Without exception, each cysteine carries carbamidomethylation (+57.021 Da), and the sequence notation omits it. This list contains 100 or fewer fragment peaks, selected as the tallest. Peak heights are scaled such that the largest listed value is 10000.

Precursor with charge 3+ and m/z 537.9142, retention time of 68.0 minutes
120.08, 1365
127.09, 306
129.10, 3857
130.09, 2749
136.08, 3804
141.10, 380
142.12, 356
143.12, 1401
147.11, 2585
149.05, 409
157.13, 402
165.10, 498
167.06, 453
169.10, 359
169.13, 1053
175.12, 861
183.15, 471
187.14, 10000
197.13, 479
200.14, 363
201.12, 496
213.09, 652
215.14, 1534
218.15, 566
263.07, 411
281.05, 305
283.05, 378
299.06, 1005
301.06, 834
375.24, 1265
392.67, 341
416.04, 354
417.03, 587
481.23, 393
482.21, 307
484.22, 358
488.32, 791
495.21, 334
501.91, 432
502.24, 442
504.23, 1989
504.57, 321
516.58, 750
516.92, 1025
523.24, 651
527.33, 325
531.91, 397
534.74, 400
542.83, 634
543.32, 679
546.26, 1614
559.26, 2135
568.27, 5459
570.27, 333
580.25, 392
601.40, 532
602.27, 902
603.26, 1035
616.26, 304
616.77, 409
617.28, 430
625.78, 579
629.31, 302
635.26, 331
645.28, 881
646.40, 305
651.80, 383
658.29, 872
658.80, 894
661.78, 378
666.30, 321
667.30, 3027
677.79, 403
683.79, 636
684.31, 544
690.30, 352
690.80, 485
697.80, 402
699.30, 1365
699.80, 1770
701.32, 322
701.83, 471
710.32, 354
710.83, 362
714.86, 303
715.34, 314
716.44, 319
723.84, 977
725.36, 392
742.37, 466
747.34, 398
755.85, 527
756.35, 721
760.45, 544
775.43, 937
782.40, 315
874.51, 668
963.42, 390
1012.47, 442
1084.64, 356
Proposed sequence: TLM(+15.99)DPIITEYYAK plus a calcium ion in place of two protons (+37.947 Da), site not determined 90%
Source protein: Apolipoprotein A-I (LOC127362115, A0A8P4GDQ8) | Measured neutral mass: 1610.721 Da
Peak assignments: [(147.11, "y1"), (218.15, "y2"), (568.27, "y9++"), (625.78, "y10++"), (699.30, "y11++"), (215.14, "b2"), (129.10, "y1-H2O"), (130.09, "y1-NH3"), (200.14, "y2-H2O"), (201.12, "y2-NH3"), (559.26, "y9-H2O++"), (617.28, "y10-NH3++"), (667.30, "y11-CH4SO++"), (690.30, "y11-H2O++"), (197.13, "b2-H2O"), (187.14, "a2"), (516.58, "parent-CH4SO+++"), (531.91, "parent-H2O+++"), (495.21, "IITE(+37.95) internal"), (136.08, "Imm-Y"), (516.92, "parent-CH4SO+++ iso1"), (690.80, "y11-H2O++ iso1"), (699.80, "y11++ iso1")]

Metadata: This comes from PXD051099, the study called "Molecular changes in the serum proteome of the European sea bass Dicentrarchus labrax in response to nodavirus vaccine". The origin of the sample is Dicentrarchus labrax. The sample: material: blood serum. The peptides come from proteins digested with trypsin. The instrument was Orbitrap Exploris 480.